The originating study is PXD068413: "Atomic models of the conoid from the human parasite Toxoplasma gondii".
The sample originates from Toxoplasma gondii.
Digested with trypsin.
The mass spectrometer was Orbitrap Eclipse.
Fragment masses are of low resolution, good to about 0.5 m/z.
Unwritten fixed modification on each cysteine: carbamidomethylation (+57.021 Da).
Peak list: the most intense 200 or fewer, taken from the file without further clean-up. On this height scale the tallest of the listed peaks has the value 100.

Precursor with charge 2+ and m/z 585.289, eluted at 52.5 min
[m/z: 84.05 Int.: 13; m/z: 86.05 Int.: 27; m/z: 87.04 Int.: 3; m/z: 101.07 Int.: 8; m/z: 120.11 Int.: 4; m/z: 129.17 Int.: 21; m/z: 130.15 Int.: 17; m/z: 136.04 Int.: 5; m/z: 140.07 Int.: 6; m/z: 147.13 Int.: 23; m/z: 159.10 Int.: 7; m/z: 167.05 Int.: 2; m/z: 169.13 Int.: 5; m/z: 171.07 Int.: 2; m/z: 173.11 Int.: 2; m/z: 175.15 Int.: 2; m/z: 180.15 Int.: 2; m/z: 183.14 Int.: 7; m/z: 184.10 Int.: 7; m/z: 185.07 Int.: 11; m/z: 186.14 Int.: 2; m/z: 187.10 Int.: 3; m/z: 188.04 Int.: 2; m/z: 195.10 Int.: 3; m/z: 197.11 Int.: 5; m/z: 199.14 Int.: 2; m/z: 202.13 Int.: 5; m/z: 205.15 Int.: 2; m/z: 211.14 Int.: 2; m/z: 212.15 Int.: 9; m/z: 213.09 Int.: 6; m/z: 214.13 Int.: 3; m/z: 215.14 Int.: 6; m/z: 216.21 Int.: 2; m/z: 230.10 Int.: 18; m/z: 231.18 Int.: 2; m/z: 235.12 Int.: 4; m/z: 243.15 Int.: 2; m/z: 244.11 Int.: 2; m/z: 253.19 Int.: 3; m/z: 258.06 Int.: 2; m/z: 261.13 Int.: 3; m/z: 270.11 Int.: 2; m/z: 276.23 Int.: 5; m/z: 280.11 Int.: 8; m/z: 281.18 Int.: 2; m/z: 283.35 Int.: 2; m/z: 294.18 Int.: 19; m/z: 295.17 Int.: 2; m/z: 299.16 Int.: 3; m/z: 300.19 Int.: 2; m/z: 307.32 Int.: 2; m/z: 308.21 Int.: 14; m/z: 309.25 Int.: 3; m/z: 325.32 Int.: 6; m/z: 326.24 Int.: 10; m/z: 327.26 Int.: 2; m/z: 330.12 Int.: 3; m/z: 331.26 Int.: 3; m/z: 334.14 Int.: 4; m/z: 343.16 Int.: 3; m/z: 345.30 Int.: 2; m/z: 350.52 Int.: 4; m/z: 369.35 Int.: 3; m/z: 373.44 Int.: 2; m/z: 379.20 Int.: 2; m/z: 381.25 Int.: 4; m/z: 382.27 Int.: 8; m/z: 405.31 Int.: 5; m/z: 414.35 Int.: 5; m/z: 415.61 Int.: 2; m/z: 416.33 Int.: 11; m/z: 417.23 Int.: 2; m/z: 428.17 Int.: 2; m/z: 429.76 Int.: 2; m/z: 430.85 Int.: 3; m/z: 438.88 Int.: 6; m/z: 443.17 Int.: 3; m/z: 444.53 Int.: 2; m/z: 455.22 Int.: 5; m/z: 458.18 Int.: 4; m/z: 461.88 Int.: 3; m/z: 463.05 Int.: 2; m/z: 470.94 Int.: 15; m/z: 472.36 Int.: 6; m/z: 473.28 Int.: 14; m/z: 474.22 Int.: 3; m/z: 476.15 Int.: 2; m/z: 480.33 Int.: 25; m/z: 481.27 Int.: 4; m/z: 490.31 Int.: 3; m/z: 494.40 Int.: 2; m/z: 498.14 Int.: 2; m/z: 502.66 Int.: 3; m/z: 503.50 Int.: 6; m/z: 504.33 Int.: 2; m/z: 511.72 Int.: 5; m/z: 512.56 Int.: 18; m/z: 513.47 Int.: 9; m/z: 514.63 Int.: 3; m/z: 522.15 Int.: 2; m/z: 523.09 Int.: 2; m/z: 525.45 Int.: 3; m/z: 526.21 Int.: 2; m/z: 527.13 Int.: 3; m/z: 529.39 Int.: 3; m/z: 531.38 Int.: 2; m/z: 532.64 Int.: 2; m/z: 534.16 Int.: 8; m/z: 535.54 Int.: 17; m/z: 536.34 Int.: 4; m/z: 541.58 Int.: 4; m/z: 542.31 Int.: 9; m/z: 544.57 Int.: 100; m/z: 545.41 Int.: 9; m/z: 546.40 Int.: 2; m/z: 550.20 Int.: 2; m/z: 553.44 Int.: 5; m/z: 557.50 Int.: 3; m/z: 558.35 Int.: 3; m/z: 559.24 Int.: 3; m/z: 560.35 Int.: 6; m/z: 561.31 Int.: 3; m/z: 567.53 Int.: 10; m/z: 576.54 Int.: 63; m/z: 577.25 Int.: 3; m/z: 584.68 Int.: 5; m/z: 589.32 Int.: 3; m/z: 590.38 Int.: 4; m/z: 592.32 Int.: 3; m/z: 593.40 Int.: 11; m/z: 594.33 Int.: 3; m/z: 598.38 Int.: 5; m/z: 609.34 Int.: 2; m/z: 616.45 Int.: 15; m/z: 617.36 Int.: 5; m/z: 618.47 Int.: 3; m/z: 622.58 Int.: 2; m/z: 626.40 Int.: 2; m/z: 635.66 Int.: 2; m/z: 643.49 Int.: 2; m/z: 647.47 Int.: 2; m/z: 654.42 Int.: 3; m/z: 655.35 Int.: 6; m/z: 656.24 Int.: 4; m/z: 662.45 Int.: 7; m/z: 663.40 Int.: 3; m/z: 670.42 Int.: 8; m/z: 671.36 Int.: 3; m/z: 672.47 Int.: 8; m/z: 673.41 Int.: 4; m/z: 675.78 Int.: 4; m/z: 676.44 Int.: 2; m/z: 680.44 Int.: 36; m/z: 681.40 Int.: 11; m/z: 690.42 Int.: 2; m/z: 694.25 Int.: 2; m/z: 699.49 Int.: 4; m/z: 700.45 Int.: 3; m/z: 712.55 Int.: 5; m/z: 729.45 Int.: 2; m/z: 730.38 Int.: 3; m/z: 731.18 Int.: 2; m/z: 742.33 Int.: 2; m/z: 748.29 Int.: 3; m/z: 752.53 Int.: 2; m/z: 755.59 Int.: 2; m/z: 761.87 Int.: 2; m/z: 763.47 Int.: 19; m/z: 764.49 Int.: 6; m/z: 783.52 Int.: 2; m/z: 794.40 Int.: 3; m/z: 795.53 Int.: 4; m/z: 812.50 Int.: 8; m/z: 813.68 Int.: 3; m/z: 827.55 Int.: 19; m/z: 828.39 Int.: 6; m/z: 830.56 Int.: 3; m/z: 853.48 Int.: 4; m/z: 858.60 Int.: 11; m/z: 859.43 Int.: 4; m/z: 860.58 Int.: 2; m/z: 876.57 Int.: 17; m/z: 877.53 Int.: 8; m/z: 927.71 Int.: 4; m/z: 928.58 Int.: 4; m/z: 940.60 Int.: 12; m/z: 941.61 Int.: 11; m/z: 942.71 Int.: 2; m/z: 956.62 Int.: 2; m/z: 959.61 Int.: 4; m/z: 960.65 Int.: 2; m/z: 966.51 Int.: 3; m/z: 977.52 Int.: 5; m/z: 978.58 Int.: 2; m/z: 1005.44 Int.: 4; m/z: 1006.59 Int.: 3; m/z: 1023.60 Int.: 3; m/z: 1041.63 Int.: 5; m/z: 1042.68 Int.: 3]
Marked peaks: y1 = 147.13, y2 = 294.18, y3 = 480.33, y4 = 593.40, y5 = 680.44, y6 = 827.55, y7 = 940.60, y7^2 = 470.94, y8 = 1041.63, b2 = 230.10, b4 = 490.31, b6 = 690.42, b7 = 876.57, y1-H2O = 129.17, b2-H2O = 212.15, b3-H2O = 325.32, b3-NH3 = 326.24, b4-NH3 = 473.28, b7-H2O = 858.60, a1 = 101.07, p-H2O^2 = 576.54, Imm-L/I = 86.05, b4-NH3 13C = 474.22, y3 13C = 481.27, y4 13C = 594.33, y5 13C = 681.40, y6 13C = 828.39, b7 13C = 877.53, y8 13C = 1042.68
Likeliest peptide: QTLM[Oxidation]SLWM[Oxidation]K
Conf.: near certain, 99%
Modifications: oxidation on M4 and oxidation on M8
Elemental formula: C51H84N12O15S2
Backbone bonds with an ion: 8 of 8
Taxon: Toxoplasma gondii
Measured neutral mass: 1168.563 Da